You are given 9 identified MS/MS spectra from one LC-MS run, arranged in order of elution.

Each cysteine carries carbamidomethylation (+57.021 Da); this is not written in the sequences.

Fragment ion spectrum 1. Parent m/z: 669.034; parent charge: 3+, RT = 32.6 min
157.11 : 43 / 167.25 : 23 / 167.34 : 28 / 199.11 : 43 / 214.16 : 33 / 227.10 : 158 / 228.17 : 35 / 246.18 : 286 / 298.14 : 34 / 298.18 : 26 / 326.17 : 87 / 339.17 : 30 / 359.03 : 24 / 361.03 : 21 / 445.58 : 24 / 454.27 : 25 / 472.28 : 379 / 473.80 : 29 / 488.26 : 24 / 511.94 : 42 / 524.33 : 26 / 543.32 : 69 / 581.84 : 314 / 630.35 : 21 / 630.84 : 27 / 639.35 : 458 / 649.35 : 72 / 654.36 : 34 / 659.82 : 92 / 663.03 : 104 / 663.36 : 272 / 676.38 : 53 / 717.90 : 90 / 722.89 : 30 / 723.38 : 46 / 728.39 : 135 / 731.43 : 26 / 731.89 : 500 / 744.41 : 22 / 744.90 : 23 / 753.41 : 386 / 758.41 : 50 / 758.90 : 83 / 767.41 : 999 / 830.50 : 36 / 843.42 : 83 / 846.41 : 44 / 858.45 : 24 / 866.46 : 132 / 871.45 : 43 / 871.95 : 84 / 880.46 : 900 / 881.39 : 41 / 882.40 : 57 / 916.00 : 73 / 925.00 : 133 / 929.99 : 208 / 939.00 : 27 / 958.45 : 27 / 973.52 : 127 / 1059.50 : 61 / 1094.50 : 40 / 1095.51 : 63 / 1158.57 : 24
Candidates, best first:
* RPLRPQVVTDDGQAPEVK, 99%
Matched peaks:
199.11 internal PE-CO
227.10 internal PE
228.17 y2-H2O
246.18 y2
298.14 internal APE
326.17 internal PEV
454.27 y4-H2O
472.28 y4
473.80 b8(2+)
524.33 b9(2+)
543.32 y5
581.84 b10(2+)
630.35 b11-H2O(2+)
630.84 b11-NH3(2+)
639.35 b11(2+)
663.03 p-H2O(3+)
663.36 p-NH3(3+)
722.89 b13-H2O(2+)
723.38 b13-NH3(2+)
728.39 y7
731.43 b6-NH3
731.89 b13(2+)
758.41 b14-H2O(2+)
758.90 b14-NH3(2+)
767.41 b14(2+)
830.50 b7-NH3
843.42 y8
871.45 b16-H2O(2+)
871.95 b16-NH3(2+)
880.46 b16(2+)
916.00 y17-H2O(2+)
925.00 y17(2+)
929.99 b17(2+)
958.45 y9
1059.50 y10
1158.57 y11

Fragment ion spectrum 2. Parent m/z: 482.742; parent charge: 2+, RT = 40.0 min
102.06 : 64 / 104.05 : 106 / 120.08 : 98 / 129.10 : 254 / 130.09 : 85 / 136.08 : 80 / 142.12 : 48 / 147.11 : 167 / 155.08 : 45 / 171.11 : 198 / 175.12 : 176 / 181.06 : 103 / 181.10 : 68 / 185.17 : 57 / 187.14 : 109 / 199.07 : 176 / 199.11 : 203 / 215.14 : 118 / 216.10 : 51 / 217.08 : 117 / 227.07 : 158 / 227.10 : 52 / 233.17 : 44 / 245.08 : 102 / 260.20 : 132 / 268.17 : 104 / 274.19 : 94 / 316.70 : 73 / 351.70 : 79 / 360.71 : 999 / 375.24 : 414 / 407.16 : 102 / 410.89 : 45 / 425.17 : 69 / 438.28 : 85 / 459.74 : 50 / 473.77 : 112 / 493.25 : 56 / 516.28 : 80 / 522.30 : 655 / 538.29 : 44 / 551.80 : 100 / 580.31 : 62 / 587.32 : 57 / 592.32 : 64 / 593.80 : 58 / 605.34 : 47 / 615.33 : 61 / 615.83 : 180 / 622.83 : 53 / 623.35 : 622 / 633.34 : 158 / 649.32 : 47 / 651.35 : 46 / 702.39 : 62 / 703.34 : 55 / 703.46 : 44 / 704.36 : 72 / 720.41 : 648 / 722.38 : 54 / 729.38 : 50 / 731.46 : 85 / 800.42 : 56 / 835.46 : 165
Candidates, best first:
* EDPTFTVR, 99%
Matched peaks:
102.06 a1
120.08 Imm-F
171.11 internal PT-CO
175.12 y1
181.10 internal PT-H2O
199.11 internal PT
217.08 a2
227.07 b2-H2O
245.08 b2
274.19 y2
351.70 y6-H2O(2+)
360.71 y6(2+)
375.24 y3
425.17 b4-H2O
522.30 y4
605.34 y5-H2O
623.35 y5
702.39 y6-H2O
720.41 y6
Likely co-fragmented peptide: MQGSLEAHVNGFR, charge 3, m/z 482.57; its peaks: y4 493.25, y5 592.32, y6 729.38, y7 800.42

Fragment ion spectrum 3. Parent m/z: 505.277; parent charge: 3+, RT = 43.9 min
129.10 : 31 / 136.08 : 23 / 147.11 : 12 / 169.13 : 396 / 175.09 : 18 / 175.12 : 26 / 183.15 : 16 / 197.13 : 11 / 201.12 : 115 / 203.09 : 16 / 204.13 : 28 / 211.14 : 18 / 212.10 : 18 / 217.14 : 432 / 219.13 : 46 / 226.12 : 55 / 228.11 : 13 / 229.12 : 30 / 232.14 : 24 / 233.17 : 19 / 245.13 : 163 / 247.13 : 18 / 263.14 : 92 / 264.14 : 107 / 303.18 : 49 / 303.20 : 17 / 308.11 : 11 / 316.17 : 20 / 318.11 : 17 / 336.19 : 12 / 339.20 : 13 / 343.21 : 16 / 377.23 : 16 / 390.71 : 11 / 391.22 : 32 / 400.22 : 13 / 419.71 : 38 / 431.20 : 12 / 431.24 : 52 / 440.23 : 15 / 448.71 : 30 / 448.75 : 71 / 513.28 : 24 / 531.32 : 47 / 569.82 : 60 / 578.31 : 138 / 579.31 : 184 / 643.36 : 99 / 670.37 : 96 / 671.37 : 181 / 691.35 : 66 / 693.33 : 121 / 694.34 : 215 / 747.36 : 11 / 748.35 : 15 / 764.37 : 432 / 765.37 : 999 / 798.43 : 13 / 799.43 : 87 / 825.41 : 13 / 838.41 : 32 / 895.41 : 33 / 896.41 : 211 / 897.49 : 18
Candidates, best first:
* DLFLQGAHDTIRK, 90%
Matched peaks:
129.10 y1-H2O
147.11 y1
201.12 a2
229.12 b2
513.28 y9(2+)
569.82 y10(2+)
643.36 y11(2+)
897.49 y8
Likely co-fragmented peptide: LMADFQAGR, charge 2, m/z 504.75; its peaks: y1 175.12, y2 232.14, b2 245.13, y3 303.18, b3 316.17, b4 431.20, y4 431.24, y5 578.31, y6 693.33, y7 764.37, y8 895.41

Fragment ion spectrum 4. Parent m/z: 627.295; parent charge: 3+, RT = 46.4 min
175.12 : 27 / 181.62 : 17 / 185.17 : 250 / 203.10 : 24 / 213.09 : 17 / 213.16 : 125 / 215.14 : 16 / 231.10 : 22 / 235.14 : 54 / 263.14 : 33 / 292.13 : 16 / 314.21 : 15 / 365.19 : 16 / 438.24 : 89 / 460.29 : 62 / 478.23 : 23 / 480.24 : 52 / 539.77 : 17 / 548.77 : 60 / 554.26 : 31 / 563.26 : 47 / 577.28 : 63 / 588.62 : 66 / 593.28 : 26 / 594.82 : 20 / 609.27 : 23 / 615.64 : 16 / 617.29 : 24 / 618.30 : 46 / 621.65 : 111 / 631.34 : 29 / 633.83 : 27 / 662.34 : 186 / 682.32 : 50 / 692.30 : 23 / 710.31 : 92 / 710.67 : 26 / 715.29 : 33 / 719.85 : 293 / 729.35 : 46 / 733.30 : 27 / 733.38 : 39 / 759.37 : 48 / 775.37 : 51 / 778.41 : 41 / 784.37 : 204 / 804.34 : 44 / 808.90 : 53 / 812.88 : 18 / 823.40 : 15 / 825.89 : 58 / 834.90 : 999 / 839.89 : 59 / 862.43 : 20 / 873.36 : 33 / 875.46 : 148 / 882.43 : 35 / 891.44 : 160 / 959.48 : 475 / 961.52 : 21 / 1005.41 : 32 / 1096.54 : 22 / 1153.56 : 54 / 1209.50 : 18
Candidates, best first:
* KDEESGSASNPFQNLEK, 90%
Matched peaks:
438.24 y7(2+)
631.34 y5
715.29 b7-H2O
733.30 b7
778.41 y6
804.34 b8
873.36 b9-H2O
875.46 y7
1005.41 b10
Likely co-fragmented peptide: VLTEDGLGHPETGDAITR, charge 3, m/z 627.65; its peaks: y1 175.12, b2 213.16, b3 314.21, y4 460.29, y7 733.38, y8 862.43, y9 959.48, y10 1096.54, y11 1153.56

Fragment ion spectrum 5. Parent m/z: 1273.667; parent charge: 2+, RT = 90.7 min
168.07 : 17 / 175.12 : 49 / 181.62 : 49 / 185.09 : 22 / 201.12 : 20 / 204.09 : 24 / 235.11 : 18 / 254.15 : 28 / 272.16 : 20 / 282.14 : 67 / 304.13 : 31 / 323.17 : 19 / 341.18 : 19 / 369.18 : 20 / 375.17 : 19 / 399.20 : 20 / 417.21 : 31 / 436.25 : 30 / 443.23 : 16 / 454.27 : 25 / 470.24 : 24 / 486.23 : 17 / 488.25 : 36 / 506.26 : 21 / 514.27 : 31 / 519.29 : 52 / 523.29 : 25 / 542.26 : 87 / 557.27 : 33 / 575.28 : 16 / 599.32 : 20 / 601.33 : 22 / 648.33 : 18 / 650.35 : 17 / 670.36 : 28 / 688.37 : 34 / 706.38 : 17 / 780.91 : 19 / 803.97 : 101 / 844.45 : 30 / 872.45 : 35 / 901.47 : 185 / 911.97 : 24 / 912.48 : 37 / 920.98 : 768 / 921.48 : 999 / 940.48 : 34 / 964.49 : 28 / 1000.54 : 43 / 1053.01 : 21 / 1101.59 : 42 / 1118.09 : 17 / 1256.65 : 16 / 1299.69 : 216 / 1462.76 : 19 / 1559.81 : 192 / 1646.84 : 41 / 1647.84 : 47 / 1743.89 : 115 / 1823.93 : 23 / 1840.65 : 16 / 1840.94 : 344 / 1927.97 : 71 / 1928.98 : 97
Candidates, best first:
* LASFSLSPPSPYPTTVGPVESSGLR, 99%
Matched peaks:
175.12 y1
185.09 internal SP
201.12 internal SL
235.11 internal SF
254.15 b3-H2O
272.16 b3
282.14 internal SPP
369.18 internal SPPS
488.25 b5-H2O
506.26 b5
519.29 y5
542.26 internal PPSPY
601.33 b6-H2O
648.33 y6
650.35 y13(2+)
688.37 b7-H2O
706.38 b7
844.45 y8
872.45 y17(2+)
901.47 y9
911.97 y18-H2O(2+)
912.48 y18-H2O(2+)+i
920.98 y18(2+)
921.48 y18(2+)+i
964.49 y19(2+)
1000.54 y10
1101.59 y11
1299.69 y13
1462.76 y14
1559.81 y15
1646.84 y16
1647.84 y16+i
1743.89 y17
1823.93 y18-NH3
1840.94 y18
1927.97 y19
1928.98 y19+i

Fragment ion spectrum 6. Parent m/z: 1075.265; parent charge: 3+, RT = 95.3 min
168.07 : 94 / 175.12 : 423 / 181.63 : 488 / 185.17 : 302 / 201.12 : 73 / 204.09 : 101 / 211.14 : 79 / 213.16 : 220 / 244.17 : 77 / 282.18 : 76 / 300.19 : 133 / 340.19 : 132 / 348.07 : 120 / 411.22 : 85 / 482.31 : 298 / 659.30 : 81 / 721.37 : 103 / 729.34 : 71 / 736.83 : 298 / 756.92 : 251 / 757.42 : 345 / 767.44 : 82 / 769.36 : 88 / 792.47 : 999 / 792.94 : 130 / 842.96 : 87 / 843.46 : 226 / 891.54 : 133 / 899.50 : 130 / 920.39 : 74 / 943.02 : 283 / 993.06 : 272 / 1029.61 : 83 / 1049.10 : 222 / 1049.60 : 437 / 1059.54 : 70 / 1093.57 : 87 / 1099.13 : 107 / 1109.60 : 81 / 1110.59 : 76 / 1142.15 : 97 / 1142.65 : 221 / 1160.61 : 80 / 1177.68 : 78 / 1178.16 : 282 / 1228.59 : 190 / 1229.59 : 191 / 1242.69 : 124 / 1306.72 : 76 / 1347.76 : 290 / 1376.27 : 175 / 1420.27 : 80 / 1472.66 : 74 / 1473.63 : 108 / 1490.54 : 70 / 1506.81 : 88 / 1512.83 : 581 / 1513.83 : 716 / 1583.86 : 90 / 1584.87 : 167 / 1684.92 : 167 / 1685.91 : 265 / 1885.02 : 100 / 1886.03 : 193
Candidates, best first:
* VLSSSGPLEASVLVSITAPTTNAHVPGGVPPIR, 90%
Matched peaks:
175.12 y1
185.17 a2
201.12 internal LS
211.14 internal PL
213.16 b2
282.18 b3-H2O
300.19 b3
340.19 internal PLE
411.22 internal PLEA
482.31 y4
756.92 y15(2+)
757.42 y15(2+)+i
792.47 y8
842.96 y17(2+)
891.54 y9
899.50 y18(2+)
943.02 y19(2+)
1049.10 y21(2+)
1049.60 y21(2+)+i
1142.15 y23(2+)
1142.65 y23(2+)+i
1420.27 b30(2+)
1512.83 y15
1513.83 y15+i
1583.86 y16
1584.87 y16+i
1684.92 y17
1685.91 y17+i
1885.02 y19
1886.03 y19+i

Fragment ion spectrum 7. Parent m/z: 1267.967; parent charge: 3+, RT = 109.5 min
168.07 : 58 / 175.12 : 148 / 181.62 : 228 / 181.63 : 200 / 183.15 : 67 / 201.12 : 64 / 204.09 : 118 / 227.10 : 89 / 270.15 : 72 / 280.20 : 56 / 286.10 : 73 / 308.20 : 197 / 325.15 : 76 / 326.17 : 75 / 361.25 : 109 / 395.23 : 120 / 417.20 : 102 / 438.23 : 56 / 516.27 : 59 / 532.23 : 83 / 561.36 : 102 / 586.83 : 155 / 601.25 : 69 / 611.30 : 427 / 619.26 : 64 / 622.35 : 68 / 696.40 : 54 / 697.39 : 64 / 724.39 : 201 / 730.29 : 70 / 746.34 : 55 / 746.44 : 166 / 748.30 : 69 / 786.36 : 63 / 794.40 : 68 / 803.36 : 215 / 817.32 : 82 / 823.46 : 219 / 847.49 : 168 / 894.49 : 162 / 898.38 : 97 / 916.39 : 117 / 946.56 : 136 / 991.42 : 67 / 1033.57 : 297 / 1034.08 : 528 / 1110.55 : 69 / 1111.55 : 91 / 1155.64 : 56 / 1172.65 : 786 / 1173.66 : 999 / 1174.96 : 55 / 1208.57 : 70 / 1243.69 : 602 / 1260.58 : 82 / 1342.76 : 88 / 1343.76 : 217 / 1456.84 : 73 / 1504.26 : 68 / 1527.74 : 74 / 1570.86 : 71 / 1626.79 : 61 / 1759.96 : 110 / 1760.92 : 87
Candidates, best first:
* SSIEDSESVGPVASDFEPPISTDLVAPEVTGQSITLK, 90%
Matched peaks:
270.15 b3-H2O
308.20 internal PPI
326.17 internal PEV
361.25 y3
395.23 internal PPIS
417.20 b4
532.23 b5
561.36 y5
586.83 y11(2+)
601.25 b6-H2O
611.30 internal PPISTD
619.26 b6
622.35 y12(2+)
730.29 b7-H2O
746.44 y7
748.30 b7
817.32 b8-H2O
847.49 y8
916.39 b9-H2O
946.56 y9
991.42 b10
1033.57 y20(2+)
1034.08 y20(2+)+i
1172.65 y11
1173.66 y11+i
1243.69 y12
1342.76 y13
1570.86 y15

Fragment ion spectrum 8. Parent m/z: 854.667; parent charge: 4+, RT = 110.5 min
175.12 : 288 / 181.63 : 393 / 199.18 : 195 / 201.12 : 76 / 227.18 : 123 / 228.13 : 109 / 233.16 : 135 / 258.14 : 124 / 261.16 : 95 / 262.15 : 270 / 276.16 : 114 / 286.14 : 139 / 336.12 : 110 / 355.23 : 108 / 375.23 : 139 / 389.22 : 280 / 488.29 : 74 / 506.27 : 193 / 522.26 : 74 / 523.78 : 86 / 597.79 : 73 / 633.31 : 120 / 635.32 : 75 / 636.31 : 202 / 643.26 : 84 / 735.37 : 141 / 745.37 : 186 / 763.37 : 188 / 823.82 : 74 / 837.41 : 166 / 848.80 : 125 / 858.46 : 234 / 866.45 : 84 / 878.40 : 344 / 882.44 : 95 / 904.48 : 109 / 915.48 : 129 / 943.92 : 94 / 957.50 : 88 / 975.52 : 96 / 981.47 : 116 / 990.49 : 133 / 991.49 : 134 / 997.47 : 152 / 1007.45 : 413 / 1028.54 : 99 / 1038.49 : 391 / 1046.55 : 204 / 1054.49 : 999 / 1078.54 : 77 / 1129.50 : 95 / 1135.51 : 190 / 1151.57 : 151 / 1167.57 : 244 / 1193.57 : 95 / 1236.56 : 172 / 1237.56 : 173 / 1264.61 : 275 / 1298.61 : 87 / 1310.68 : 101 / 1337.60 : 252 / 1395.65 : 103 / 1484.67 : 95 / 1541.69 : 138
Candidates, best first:
* LFQVSTLDAALSGNLSGAEGFTTQEDQEMLSR, 99%
Matched peaks:
175.12 y1
233.16 a2
258.14 internal LSG
261.16 b2
262.15 y2
375.23 y3
389.22 b3
488.29 b4
506.27 y4
635.32 y5
745.37 y6-H2O
763.37 y6
878.40 y7
904.48 b8
957.50 b9-H2O
975.52 b9
1007.45 y8
1028.54 b10-H2O
1046.55 b10
1135.51 y9
1236.56 y10
1237.56 y10+i
1337.60 y11
1484.67 y12
1541.69 y13
Likely co-fragmented peptide: ILQSSSEIGYDAMLGDFVNM[+15.9949]VEK, charge 3, m/z 854.75; its peaks: b2 227.18, y2 276.16, b3 355.23, y4 522.26, y5 636.31, y6 735.37, b8 858.46, y7 882.44, b9 915.48, y8 997.47, y9 1054.49, b10 1078.54, y10 1167.57, b11 1193.57, b12 1264.61, y11 1298.61, b13 1395.65

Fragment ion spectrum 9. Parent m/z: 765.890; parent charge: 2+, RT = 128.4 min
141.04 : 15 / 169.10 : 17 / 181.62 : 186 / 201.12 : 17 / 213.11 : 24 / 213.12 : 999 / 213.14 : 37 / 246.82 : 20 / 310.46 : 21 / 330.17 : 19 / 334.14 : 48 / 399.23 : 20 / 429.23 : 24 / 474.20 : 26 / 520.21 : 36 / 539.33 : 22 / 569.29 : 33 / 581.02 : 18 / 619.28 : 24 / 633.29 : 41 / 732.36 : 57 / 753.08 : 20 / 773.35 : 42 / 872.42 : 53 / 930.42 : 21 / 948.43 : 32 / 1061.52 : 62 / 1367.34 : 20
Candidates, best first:
* ADFADLVSELVSAPP, 99%
Matched peaks:
169.10 internal AP
213.12 y2
330.17 internal SEL
334.14 b3
399.23 internal ADLV
429.23 internal LVSE
520.21 b5
633.29 b6
732.36 b7
930.42 b9-H2O
948.43 b9
1061.52 b10

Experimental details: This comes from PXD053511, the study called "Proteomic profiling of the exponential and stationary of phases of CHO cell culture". Material from Cricetulus griseus was analysed. A non-antibody-producing CHO-K1GS cell line was grown in shake flasks to compare the proteome of exponential and stationary growth phases. Cells were harvested at 96 h (exponential, n = 4 flasks) and at 168 h (stationary, n = 4 flasks) after seeding. Recorded for this sample: strain: CHO-K1GS (non-antibody producing); material: cell pellet; medium: CD FortiCHO with 4 mM L-glutamine; treatment: cycloheximide before harvest; dose: 100 µg/ml for 5 min; time: 96 h (exponential phase). Peptides were generated by digestion with trypsin. Acquisition: HCD on Orbitrap Eclipse.